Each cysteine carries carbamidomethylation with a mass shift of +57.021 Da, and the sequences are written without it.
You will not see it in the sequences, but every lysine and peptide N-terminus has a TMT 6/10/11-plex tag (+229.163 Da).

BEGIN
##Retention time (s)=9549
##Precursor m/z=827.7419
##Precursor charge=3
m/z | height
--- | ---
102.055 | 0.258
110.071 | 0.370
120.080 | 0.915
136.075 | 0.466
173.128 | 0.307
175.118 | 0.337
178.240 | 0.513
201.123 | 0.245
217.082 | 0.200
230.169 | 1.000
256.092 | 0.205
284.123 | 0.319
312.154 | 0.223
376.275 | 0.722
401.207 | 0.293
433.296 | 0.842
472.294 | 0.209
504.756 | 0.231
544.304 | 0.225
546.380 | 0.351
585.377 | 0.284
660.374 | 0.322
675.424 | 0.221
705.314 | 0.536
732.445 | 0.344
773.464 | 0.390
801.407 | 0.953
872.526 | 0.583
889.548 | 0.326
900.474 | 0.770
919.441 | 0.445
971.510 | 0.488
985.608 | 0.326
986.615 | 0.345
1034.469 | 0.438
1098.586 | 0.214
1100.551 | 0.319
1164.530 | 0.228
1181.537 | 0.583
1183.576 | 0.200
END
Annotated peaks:
175.118 y1 +R
705.314 y6
919.441 y8 +TI
1034.469 y9 +D
1181.537 y10 +F
544.304 b2 +WQ
801.407 b4 +QE
900.474 b5 +V
971.510 b6 +A
1100.551 b7 +E
102.055 immonium E
120.080 immonium F
230.169 cleaved tag
Proposed peptide: WQQEVAETVFDTINAETDR
Chance of being right: 0.99
PTMs: only the fixed ones | Monoisotopic mass: 2480.2022 Da | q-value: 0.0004 | From protein: G protein-coupled receptor kinase (GRK2, A0ABI7YKR1) | Location: 517-535

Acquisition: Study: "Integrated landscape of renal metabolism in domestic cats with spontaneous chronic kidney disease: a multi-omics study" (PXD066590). The sample originates from Felis catus. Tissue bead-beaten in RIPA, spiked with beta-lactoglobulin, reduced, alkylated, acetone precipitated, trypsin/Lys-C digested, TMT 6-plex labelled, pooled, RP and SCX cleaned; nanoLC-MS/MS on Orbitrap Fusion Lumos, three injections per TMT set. Recorded for this sample: material: kidney cortex. The digestion used trypsin. Data acquired on Orbitrap Fusion Lumos.